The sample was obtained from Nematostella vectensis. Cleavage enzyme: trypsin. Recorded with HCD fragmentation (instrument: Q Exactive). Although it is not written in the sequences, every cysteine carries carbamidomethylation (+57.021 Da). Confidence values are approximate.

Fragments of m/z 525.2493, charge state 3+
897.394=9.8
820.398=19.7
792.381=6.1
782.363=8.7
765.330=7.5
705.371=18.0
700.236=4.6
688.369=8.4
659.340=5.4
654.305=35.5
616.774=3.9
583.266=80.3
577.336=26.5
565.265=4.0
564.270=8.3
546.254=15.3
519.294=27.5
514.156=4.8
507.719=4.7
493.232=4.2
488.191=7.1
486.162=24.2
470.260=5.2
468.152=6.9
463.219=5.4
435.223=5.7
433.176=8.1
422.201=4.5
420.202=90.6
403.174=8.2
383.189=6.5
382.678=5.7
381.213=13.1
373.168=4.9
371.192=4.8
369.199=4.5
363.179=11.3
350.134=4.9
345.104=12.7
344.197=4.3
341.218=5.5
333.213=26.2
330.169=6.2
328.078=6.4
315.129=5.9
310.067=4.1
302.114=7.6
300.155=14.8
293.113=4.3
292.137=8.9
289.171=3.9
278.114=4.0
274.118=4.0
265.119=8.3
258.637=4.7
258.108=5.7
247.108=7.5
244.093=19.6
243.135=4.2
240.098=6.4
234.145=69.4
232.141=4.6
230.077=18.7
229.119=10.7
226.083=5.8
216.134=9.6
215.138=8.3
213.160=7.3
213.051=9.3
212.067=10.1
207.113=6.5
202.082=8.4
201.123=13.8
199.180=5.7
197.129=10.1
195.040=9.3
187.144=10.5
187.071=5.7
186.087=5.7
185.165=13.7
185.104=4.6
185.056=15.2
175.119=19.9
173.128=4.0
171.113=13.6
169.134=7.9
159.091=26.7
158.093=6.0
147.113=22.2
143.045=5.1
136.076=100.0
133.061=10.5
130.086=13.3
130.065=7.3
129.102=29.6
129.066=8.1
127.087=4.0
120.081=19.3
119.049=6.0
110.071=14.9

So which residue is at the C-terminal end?
Arginine, symbol R.

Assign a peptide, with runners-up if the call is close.
  LGEYTIDQAYGGMR	0.99

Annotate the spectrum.
136.076 -> imm. Y, 158.093 -> y1-NH3, 171.113 -> b2, 175.119 -> y1, 278.114 -> int YGG, 292.137 -> y5(2+), 300.155 -> b3, 315.129 -> int DQA, 330.169 -> int TID, 350.134 -> int GEY, 363.179 -> y3, 403.174 -> y4-NH3, 420.202 -> y4, 435.223 -> a4, 463.219 -> b4, 493.232 -> int YTID, 546.254 -> b5-H2O, 564.270 -> b5, 583.266 -> y5, 654.305 -> y6, 659.340 -> b6-H2O, 765.330 -> y7-NH3, 782.363 -> y7, 792.381 -> b7, 897.394 -> y8
Another precursor seems to contribute: DNDWWVSK, charge 2, m/z 525.24; its peaks: 147.113 -> y1, 230.077 -> b2, 234.145 -> y2, 333.213 -> y3, 345.104 -> b3, 519.294 -> y4, 705.371 -> y5, 820.398 -> y6